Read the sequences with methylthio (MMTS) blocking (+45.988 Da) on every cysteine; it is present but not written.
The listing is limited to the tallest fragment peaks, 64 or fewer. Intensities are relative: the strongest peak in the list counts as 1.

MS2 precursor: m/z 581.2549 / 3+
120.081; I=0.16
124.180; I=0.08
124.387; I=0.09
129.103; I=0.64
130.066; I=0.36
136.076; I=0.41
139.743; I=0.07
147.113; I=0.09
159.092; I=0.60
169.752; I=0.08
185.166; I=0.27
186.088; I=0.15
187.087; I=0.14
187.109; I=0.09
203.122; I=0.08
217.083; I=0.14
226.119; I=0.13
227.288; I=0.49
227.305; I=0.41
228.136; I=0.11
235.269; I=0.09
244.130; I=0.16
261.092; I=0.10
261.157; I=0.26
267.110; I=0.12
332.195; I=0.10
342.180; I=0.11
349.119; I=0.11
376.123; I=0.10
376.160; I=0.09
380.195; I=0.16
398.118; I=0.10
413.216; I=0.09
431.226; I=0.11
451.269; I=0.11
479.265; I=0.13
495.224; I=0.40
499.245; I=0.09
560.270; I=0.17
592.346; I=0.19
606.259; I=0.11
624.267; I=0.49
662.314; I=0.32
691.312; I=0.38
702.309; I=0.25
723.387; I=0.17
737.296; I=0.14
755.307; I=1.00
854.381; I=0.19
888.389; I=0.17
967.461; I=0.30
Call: AGVNASSDWVMESM(ox)NK - 99%
Chemical formula: C71H112N20O27S2; Theoretical neutral mass: 1740.7447 Da; Matched intensity: 51%; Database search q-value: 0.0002; Observed mass: 1740.743 Da
Identified fragments:
129.103,y1-H2O
147.113,y1
159.092,Imm-W
228.136,b3
244.130,y2-NH3
261.157,y2
342.180,b4
349.119,int SM(ox)N
413.216,b5
431.226,y4-CH4SO
495.224,y4
560.270,y5-CH4SO
606.259,y5-H2O
624.267,y5
691.312,y6-CH4SO
702.309,b8
737.296,y6-H2O
755.307,y6
854.381,y7
888.389,b9

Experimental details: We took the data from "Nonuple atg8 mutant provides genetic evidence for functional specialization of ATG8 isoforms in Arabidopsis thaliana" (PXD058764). The material is from Arabidopsis thaliana. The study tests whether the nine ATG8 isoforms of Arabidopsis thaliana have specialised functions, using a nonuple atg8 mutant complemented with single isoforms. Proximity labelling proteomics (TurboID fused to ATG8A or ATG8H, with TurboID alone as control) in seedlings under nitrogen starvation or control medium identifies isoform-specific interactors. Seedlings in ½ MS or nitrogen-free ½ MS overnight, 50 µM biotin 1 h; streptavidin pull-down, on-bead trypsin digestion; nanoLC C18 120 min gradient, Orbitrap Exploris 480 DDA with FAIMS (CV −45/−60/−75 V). The sample: strain: Col-0; material: seedlings, 7-day-old; extract: streptavidin pull-down of biotinylated proteins, on-bead trypsin digest. Proteins were proteolysed with trypsin. Spectra were recorded on Orbitrap Exploris 480 using HCD fragmentation.